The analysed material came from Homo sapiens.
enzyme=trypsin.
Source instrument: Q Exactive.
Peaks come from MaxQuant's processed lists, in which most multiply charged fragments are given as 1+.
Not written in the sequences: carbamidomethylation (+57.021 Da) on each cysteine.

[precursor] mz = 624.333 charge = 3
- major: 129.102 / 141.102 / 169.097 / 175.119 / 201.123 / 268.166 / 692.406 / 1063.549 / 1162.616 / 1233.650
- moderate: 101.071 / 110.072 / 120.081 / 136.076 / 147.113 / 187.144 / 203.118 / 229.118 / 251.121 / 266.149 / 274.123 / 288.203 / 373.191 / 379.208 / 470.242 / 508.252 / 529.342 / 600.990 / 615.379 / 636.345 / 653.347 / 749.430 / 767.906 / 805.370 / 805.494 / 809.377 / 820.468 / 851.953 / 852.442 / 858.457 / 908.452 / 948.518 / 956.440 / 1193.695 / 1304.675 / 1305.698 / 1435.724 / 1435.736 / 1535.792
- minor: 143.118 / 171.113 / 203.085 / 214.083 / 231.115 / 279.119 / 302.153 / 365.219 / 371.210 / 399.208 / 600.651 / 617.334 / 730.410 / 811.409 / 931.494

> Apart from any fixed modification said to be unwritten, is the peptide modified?
None to report.

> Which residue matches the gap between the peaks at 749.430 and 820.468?
It works out to 71.038, which fits alanine (A) (residue mass 71.037).

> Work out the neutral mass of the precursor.
Applying (m/z − 1.00728) × 3 yields 1869.977 Da.

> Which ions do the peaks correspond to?
175.119 -> y1 +R, 379.208 -> y3 +FG, 508.252 -> y4 +E, 636.345 -> y5 +K, 749.430 -> y6 +L, 820.468 -> y7 +A, 948.518 -> y8 +Q, 1063.549 -> y9 +D, 1162.616 -> y10 +V, 1233.650 -> y11 +A, 617.334 -> y11 2+, 1435.736 -> y13 +MA, 767.906 -> y14 2+ +V, 851.953 -> y16 2+ +PA, 600.651 -> y17 3+ +P, 169.097 -> b2 +AP, 266.149 -> b3 +P, 931.494 -> y8-NH3, 141.102 -> a2, 143.118 -> int AV-CO, 171.113 -> int AV, 203.085 -> int MA, 231.115 -> int VM, 268.166 -> int PAV, 274.123 -> int MAA, 302.153 -> int AVM, 365.219 -> int PPAV, 373.191 -> int AVMA, 399.208 -> int PAVM, 470.242 -> int PAVMA, 101.071 -> Imm-Q, 120.081 -> Imm-F, 600.990 -> y17 3+ M+1

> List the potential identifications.
APPAVMAAVDQALKEFGR (0.99)